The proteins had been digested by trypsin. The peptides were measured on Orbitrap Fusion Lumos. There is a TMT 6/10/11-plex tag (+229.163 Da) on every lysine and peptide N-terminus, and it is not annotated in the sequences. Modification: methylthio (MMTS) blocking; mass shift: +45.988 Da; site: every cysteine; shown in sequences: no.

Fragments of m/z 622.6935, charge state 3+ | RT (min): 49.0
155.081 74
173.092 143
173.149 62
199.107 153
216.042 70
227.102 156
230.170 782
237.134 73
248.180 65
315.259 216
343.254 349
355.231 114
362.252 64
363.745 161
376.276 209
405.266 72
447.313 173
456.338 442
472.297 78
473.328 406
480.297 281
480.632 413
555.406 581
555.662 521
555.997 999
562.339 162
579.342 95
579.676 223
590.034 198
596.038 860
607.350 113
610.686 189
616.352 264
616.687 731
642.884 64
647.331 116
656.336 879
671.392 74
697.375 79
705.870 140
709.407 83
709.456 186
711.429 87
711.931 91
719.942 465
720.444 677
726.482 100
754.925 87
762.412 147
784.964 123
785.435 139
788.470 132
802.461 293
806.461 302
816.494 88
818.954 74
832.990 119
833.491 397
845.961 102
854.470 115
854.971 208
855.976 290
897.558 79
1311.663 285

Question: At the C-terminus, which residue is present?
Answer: K (lysine).

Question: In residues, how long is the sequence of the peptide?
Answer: 12 residues in total.

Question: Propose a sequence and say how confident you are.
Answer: ILVPSTGY[+79.9663]PRPK
Probability: 0.98

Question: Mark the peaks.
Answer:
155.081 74 none
173.092 143 none
173.149 62 none
199.107 153 none
216.042 70 immonium Y(ph)
227.102 156 none
230.170 782 tag ion
237.134 73 none
248.180 65 none
315.259 216 a1
343.254 349 b1
355.231 114 y4-17^2+
362.252 64 none
363.745 161 y4^2+
376.276 209 y1
405.266 72 none
447.313 173 none
456.338 442 b2
472.297 78 none
473.328 406 y2
480.297 281 none
480.632 413 none
555.406 581 b3
555.662 521 none
555.997 999 none
562.339 162 none
579.342 95 none
579.676 223 none
590.034 198 parent-98^3+
596.038 860 none
607.350 113 none
610.686 189 none
616.352 264 none
616.687 731 parent-18^3+
642.884 64 none
647.331 116 y9-18^2+
656.336 879 y9^2+
671.392 74 none
697.375 79 b10^2+
705.870 140 y10^2+
709.407 83 none
709.456 186 y4-17
711.429 87 none
711.931 91 none
719.942 465 none
720.444 677 none
726.482 100 y4
754.925 87 none
762.412 147 y11^2+
784.964 123 none
785.435 139 none
788.470 132 none
802.461 293 none
806.461 302 none
816.494 88 none
818.954 74 none
832.990 119 none
833.491 397 none
845.961 102 none
854.470 115 none
854.971 208 none
855.976 290 none
897.558 79 b7
1311.663 285 y9